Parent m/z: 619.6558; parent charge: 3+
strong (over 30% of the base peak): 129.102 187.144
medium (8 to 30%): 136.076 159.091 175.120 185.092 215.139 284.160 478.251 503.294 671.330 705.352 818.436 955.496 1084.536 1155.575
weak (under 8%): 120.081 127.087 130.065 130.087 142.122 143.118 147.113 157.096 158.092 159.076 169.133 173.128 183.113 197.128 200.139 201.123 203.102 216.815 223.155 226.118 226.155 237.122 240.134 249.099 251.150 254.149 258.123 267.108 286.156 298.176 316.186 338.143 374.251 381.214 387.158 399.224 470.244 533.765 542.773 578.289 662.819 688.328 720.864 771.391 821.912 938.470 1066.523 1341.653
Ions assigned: [(158.092, "y1-17"), (159.091, "imm. W"), (173.128, "int. TV-28"), (175.120, "y1"), (183.113, "int. TV-18"), (185.092, "int. TT-18"), (187.144, "a2"), (197.128, "b2-18"), (200.139, "int. AK"), (201.123, "int. TV"), (203.102, "int. TT"), (215.139, "b2"), (223.155, "int. HL-28"), (249.099, "int. EH-18"), (251.150, "int. HL"), (258.123, "int. WA"), (267.108, "int. EH"), (286.156, "int. VW"), (298.176, "b3-18"), (316.186, "b3"), (338.143, "int. AEH"), (374.251, "y3"), (399.224, "b4-18"), (478.251, "y8^2"), (503.294, "y4"), (533.765, "y9-18^2"), (542.773, "y9^2"), (578.289, "y10^2"), (662.819, "y11-17^2"), (671.330, "y11^2"), (688.328, "y6-17"), (705.352, "y6"), (720.864, "y12^2"), (771.391, "y13^2"), (818.436, "y7"), (821.912, "y14^2"), (938.470, "y8-17"), (955.496, "y8"), (1066.523, "y9-18"), (1084.536, "y9"), (1155.575, "y10"), (1341.653, "y11")]
Shortlist:
  TLTTVWAEHLSDEAKR: 99%
Modified residues: none; Formula: C81H129N23O27; Theoretical neutral mass: 1855.9428 Da; Share of listed intensity explained: 75%; Bonds covered: 12 of 15; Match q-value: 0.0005; Observed mass: 1855.946 Da; Residues the ladder does not order: T1-L2, S11-D12, A14-K15

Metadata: Proteolytic enzyme: trypsin. The instrument was Q Exactive, and the fragmentation method was HCD.